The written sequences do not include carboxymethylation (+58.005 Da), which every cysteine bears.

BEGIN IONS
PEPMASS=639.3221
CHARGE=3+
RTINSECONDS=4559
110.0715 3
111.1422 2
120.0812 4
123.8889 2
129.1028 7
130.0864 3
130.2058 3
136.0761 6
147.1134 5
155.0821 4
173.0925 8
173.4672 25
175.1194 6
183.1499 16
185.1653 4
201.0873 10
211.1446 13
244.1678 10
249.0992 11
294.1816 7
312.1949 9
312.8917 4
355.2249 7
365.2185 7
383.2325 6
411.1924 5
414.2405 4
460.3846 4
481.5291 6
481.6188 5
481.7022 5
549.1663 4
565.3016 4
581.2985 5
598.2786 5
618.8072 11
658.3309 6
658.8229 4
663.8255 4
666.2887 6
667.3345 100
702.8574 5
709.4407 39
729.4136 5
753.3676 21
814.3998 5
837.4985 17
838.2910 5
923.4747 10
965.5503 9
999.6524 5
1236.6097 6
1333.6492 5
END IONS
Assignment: AEPLTAPPTN[Deamidated]GLPHTQDR [highly likely]
Molecular formula: C82H130N24O29
Theoretical neutral mass: 1914.9436 Da
Precursor mass error: +0.5 ppm
Intensity explained: 53%
Cleavages seen: 7 of 17
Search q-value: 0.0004
From protein: NHS-like protein 3 (NHSL3, Q9P206)
Residues whose order the peaks leave open: A1-E2, P3-T5, P8-N10, G11-L12, P13-D17
Assigned peaks: 667.3345 y12++; 753.3676 y6; 183.1499 int. PL-CO; 211.1446 int. PL; 618.8072 y11++; 923.4747 y8; 201.0873 b2; 312.1949 int. PLT; 173.0925 a2; 294.1816 int. PLT-H2O; 175.1194 y1; 658.3309 y12-H2O++; 1236.6097 y11; 383.2325 int. PLTA; 702.8574 y13++; 411.1924 int. PPTN[Deamidated]; 1333.6492 y12; 581.2985 int. PPTN[Deamidated]GL; 658.8229 y12-NH3++; 565.3016 b6-H2O; 110.0715 imm H

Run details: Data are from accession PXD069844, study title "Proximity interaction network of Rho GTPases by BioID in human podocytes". The analysed material came from Homo sapiens. The sample was digested using trypsin. Instrument = Orbitrap Fusion.